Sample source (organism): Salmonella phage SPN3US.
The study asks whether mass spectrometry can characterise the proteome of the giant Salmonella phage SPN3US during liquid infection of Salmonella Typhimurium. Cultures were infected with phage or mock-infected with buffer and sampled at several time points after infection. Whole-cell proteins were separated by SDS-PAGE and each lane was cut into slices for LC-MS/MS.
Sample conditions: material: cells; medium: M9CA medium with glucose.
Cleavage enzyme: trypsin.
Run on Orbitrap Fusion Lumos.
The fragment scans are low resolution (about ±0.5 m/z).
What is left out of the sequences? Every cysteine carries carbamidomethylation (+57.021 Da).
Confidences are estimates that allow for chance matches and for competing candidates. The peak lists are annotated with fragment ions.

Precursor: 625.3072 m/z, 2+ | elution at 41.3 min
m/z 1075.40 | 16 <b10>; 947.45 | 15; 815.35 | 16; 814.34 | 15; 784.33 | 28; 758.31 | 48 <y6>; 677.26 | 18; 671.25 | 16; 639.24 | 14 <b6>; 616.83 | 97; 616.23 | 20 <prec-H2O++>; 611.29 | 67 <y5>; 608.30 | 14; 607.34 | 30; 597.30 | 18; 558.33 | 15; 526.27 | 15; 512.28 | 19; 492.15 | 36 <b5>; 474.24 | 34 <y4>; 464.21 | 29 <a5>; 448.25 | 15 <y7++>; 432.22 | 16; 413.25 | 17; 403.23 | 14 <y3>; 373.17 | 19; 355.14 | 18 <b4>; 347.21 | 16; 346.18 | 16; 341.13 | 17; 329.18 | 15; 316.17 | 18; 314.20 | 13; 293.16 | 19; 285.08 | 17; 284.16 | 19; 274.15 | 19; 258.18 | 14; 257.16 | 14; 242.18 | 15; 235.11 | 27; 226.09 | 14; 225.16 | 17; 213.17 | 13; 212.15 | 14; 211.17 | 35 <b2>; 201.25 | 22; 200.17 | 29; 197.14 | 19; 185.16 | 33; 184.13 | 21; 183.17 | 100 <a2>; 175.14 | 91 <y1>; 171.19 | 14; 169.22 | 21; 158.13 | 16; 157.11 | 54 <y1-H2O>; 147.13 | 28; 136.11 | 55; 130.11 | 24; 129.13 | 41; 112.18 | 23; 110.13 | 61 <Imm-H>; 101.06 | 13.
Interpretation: (-18.01)-EVGSHFHALDR - highly likely, 85%
Modifications: cyclisation to pyroglutamate on the N-terminus; Chemical formula: C55H80N18O16; Error: -0.1 ppm; Cleavages seen: 7 of 10; Precursor neutral mass: 1248.600 Da; Residues the ladder does not order: E1-V2, G3-S4, L9-D10